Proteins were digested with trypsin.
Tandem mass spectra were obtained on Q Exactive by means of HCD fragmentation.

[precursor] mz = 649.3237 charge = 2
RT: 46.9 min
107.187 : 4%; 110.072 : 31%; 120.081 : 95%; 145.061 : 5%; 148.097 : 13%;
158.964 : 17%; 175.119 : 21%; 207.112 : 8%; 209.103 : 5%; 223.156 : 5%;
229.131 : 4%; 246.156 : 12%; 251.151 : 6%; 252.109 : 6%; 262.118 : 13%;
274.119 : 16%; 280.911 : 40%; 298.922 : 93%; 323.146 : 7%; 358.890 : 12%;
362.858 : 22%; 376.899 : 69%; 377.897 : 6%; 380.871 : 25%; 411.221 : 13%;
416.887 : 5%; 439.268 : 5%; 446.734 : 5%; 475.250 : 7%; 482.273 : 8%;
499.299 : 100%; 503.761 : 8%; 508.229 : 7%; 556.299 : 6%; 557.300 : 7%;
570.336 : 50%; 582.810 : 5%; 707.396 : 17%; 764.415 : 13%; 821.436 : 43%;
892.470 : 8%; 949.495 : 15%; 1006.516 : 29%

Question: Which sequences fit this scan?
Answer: GSFGGAGGHAPGVAR
Probability: 0.99

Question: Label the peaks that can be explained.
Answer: 110.072 [Imm-H], 120.081 [Imm-F], 145.061 [b2], 175.119 [y1], 209.103 [int HA], 229.131 [y2-NH3], 246.156 [y2], 252.109 [int GGH], 262.118 [int FGG], 274.119 [b3-H2O], 323.146 [int AGGH], 411.221 [y9²⁺], 446.734 [y10²⁺], 475.250 [y11²⁺], 482.273 [y5-NH3], 499.299 [y5], 503.761 [y12²⁺], 570.336 [y6], 707.396 [y7], 764.415 [y8], 821.436 [y9], 892.470 [y10], 949.495 [y11], 1006.516 [y12]

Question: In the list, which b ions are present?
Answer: b2.

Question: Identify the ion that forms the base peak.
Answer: m/z 499.299 is due to y5, that is, the last 5 residues (PGVAR), charge 1+.